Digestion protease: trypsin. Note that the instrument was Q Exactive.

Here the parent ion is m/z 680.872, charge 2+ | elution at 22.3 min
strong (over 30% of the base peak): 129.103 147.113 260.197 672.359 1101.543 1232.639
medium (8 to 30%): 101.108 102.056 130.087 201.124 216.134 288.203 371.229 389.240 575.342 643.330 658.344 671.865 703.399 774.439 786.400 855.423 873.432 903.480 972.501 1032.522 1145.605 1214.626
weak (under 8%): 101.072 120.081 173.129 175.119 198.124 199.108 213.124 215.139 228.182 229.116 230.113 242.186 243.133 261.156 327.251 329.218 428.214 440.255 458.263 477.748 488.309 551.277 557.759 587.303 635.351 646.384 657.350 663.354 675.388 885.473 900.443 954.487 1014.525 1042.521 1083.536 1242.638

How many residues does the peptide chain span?
13 residues in total.

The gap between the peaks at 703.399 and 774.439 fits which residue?
The separation is 71.040, consistent with alanine (A) at residue mass 71.037.

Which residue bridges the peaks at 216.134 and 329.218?
With a residue mass of 113.084, leucine or isoleucine (L/I) matches the gap of 113.084.

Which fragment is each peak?
147.113 -> y_1, 260.197 -> y_2, 389.240 -> y_3, 488.309 -> y_4, 575.342 -> y_5, 646.384 -> y_6, 703.399 -> y_7, 774.439 -> y_8, 903.480 -> y_9, 1032.522 -> y_10, 1145.605 -> y_11, 1232.639 -> y_12, 216.134 -> b_2, 329.218 -> b_3, 458.263 -> b_4, 587.303 -> b_5, 658.344 -> b_6, 786.400 -> b_8, 873.432 -> b_9, 972.501 -> b_10, 1101.543 -> b_11, 551.277 -> b_11(2+), 1214.626 -> b_12, 129.103 -> y_1-H2O, 130.087 -> y_1-NH3, 242.186 -> y_2-H2O, 371.229 -> y_3-H2O, 885.473 -> y_9-H2O, 198.124 -> b_2-H2O, 199.108 -> b_2-NH3, 440.255 -> b_4-H2O, 855.423 -> b_9-H2O, 428.214 -> b_9-H2O(2+), 954.487 -> b_10-H2O, 477.748 -> b_10-H2O(2+), 1083.536 -> b_11-H2O, 101.108 -> a_1, 671.865 -> precursor-H2O(2+), 672.359 -> precursor-NH3(2+), 173.129 -> int. SL-CO, 201.124 -> int. SL, 215.139 -> int. LE-CO, 229.116 -> int. VE, 243.133 -> int. LE, 102.056 -> imm(E)

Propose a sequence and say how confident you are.
KSLEEAGASVEIK
Posterior probability: 99%
Alternative assignments: none close

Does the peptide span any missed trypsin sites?
Yes, 1: after K1.

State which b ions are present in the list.
b2, b3, b4, b5, b6, b8, b9, b10, b11 and b12.

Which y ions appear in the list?
y1, y2, y3, y4, y5, y6, y7, y8, y9, y10, y11 and y12.